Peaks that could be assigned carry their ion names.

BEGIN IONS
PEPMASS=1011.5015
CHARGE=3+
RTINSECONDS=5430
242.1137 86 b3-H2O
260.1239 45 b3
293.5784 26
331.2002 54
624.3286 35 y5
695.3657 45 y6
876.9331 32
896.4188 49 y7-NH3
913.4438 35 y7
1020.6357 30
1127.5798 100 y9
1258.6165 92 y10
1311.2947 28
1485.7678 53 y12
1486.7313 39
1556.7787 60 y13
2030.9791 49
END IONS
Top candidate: TTGVSGNLSSVGSDTLANLMTLW[Dioxidation]AEGYKK (prob. 0.40); something else (prob. 0.60)
Measured neutral mass: 3031.483 Da

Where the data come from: The peptides come from proteins digested with trypsin. The instrument was Q Exactive, and the fragmentation method was HCD.